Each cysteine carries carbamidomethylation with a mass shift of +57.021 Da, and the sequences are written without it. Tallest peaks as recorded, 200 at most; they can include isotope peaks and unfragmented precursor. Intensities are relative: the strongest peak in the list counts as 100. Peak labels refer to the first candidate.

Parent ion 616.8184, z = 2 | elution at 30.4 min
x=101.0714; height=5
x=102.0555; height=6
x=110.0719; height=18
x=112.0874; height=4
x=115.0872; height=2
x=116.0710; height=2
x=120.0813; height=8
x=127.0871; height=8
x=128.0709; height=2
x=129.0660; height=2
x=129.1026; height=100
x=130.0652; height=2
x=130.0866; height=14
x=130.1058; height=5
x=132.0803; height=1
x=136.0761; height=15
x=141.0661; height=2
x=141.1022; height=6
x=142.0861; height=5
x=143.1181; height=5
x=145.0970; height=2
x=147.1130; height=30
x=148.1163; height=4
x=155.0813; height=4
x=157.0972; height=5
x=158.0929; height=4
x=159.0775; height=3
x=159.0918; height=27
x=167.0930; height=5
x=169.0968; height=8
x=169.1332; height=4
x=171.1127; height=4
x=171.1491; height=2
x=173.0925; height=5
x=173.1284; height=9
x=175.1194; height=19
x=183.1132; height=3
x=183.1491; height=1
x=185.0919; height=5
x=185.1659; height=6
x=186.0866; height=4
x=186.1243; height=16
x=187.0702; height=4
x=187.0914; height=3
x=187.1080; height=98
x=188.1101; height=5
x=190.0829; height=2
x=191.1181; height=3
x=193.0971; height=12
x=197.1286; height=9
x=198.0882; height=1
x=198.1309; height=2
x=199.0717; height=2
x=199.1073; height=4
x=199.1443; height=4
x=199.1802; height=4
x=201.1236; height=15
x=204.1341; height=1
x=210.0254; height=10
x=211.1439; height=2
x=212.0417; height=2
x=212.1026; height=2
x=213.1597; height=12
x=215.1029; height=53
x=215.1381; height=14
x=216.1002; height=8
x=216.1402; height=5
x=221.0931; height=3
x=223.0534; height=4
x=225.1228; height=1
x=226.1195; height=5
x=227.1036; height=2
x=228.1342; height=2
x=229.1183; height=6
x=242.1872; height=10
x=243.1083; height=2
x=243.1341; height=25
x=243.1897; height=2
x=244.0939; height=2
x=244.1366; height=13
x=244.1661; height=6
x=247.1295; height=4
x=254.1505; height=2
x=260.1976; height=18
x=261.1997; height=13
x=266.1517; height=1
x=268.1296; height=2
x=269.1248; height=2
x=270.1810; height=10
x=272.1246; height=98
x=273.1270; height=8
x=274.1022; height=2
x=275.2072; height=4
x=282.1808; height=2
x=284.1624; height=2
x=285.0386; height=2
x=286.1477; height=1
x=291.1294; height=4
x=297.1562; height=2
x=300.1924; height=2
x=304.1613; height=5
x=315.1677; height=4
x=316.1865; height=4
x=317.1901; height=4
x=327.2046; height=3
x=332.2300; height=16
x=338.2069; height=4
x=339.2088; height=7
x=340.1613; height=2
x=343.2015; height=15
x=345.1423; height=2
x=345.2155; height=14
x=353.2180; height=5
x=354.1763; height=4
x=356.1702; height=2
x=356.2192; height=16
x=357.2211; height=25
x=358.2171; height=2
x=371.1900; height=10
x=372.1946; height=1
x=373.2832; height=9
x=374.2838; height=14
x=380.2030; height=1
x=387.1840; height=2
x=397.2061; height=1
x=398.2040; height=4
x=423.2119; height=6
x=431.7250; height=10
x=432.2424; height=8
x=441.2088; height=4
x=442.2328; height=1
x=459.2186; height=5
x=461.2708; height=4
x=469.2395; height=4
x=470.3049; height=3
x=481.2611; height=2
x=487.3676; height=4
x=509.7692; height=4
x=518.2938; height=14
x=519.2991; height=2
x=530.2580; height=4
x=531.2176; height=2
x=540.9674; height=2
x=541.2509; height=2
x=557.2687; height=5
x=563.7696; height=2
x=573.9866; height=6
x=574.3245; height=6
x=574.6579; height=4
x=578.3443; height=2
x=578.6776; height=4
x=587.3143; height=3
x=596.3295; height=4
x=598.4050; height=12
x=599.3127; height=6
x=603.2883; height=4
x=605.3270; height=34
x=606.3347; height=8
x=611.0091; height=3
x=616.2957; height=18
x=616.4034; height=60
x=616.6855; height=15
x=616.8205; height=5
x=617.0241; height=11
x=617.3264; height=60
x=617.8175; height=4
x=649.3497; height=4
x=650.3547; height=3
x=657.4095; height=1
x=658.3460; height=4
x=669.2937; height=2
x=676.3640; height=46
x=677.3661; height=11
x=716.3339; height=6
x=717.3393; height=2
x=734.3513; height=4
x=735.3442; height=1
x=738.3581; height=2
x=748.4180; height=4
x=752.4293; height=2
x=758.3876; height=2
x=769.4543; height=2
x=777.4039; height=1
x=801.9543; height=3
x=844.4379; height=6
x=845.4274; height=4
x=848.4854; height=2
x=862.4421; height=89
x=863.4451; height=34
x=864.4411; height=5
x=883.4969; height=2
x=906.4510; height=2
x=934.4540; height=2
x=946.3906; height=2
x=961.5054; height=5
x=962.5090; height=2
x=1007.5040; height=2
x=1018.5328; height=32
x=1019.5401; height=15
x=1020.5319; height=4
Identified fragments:
y1	147.1130
y2	275.2072
y3	332.2300
y4	461.2708
y5	518.2938
y6	605.3270
y7	676.3640
y8	862.4421
y8++	431.7250
y9	961.5054
y9++	481.2611
y10	1018.5328
y10++	509.7692
b2	215.1029
b3	272.1246
b4	371.1900
b5	557.2687
y1-H2O	129.1026
y1-NH3	130.0866
y6-H2O	587.3143
y7-H2O	658.3460
y8-H2O	844.4379
y8-NH3++	423.2119
a2	187.1080
precursor++	616.8205
int AS-H2O	141.0661
int VG	157.0972
int AS	159.0775
int GK	186.1243
int GE	187.0702
int ASG-H2O	198.0882
int ASG	216.1002
int GEG	244.0939
int SGE	274.1022
int EGK-H2O	297.1562
int EGK	315.1677
int ASGE	345.1423
imm. E	102.0555
imm. W	159.0918
y1-H2O M+1	130.1058
y1 M+1	148.1163
a2 M+1	188.1101
b3 M+1	273.1270
b4 M+1	372.1946
y5 M+1	519.2991
y6 M+1	606.3347
y7 M+1	677.3661
y8 M+1	863.4451
y8 M+2	864.4411
y9 M+1	962.5090
y10 M+1	1019.5401
Ranked matches:
* N[Deamidated]VGVWASGEGKK (firm)
PTMs: deamidation on N1
Formula: C54H85N15O18
Calculated monoisotopic mass: 1231.6197 Da
Error: +2.1 ppm
Share of listed intensity explained: 50%
From protein: 4-hydroxy-2-oxoglutarate aldolase, mitochondrial (HOGA1, Q86XE5)

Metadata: The sample comes from Homo sapiens. The sample: material: liver tissue; method: LC-MS/MS, Q Exactive HF. The digesting enzyme was trypsin. Spectra were acquired by HCD fragmentation.